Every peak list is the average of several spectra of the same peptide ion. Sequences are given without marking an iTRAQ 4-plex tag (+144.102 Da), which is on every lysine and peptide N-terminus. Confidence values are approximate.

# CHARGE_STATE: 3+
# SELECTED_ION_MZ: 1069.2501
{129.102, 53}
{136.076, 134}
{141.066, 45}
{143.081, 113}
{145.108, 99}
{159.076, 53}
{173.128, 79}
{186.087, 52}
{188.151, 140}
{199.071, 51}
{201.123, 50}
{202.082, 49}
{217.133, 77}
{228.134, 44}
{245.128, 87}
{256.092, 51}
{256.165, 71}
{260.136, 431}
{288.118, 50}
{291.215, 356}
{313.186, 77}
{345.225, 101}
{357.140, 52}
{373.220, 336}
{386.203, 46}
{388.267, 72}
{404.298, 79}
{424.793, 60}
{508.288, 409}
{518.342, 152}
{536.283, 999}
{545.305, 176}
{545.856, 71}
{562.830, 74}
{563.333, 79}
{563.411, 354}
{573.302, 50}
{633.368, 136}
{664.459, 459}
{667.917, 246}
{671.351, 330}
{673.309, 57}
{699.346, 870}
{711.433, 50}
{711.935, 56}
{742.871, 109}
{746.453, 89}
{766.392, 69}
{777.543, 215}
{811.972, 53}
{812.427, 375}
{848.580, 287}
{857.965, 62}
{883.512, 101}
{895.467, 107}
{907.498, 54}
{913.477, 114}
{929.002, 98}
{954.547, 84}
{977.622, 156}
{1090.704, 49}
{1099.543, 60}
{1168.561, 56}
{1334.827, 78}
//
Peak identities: 291.22 [y1+ +K], 563.41 [y2+ +K], 664.46 [y3+ +T], 777.54 [y4+ +L], 848.58 [y5+ +A], 424.79 [y5++], 977.62 [y6+ +E], 1090.70 [y7+ +L], 545.86 [y7++], 1334.83 [y9+ +PF], 667.92 [y9++], 711.43 [y10++ +S], 811.97 [y12++ +SN], 260.14 [b1+ +D], 373.22 [b2+ +I], 536.28 [b3+ +Y], 699.35 [b4+ +Y], 812.43 [b5+ +I], 913.48 [b6+ +T], 1099.54 [b8+ +GE], 895.47 [b6-H2O+], 1168.56 [b9-H2O+], 345.23 [a2+], 508.29 [a3+], 671.35 [a4+], 141.07 [internal TG-H2O], 159.08 [internal TG], 173.13 [internal SI-CO], 186.09 [internal NA], 201.12 [internal SI], 202.08 [internal SN], 217.13 [internal PF-CO], 228.13 [internal IN], 245.13 [internal PF], 288.12 [internal TGE], 386.20 [internal SINA], 136.08 [immonium Y], 145.11 [cleaved tag], 711.94 [y10++ isotope]
Best candidate: DIYYITGESINAVSNSPFLEALTKK (confidence 0.99)
Modifications: only the fixed ones | Theoretical neutral mass: 3204.7284 Da | Backbone bonds with an ion: 17 of 24 | Order not shown by the fragments: G7-E8, S9-V13, S14-N15, P17-F18

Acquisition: Sample origin: Plasmodium falciparum. Fragmentation was carried out by HCD.